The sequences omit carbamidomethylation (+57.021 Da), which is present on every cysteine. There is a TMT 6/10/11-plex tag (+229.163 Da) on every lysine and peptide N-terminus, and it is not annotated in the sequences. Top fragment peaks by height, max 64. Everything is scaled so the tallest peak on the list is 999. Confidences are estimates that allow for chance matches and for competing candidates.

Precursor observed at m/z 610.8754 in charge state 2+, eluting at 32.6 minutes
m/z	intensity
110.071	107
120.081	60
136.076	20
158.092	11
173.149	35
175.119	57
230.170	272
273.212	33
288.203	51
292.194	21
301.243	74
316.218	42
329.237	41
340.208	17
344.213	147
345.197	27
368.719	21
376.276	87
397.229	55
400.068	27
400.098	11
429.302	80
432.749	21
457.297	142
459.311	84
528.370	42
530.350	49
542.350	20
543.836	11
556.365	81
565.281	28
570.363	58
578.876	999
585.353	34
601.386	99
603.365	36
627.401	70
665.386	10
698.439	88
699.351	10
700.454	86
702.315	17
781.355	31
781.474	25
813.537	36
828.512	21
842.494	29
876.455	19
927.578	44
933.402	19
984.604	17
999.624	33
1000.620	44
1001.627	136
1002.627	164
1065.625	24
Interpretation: NIVAAM(ox)K
Match confidence: confident, 99%
Lower-ranked matches: none in contention
Modifications: oxidation on M6
Mass error: -0.1 ppm
Explained intensity: 62%
Backbone bonds with an ion: 6 of 6
Protein match: Flavin reductase (NADPH) (Blvrb, A0A8I5ZUN1)
Protein positions: 93-99
Protein's organism: Rattus norvegicus
Precursor neutral mass: 1219.736 Da
Fragment matches: 230.17 -> cleaved tag, 316.22 -> a1, 344.21 -> b1, 376.28 -> y1, 429.30 -> a2, 457.30 -> b2, 459.31 -> y2-64, 528.37 -> a3, 530.35 -> y3-64, 556.37 -> b3, 578.88 -> parent-64^2, 601.39 -> y4-64, 627.40 -> b4, 665.39 -> y4, 698.44 -> b5, 700.45 -> y5-64, 781.47 -> b6-64, 813.54 -> y6-64

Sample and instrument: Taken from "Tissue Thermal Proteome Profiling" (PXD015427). Source organism: Rattus norvegicus. The digesting enzyme was trypsin. Spectra from Q Exactive, fragmentation method HCD.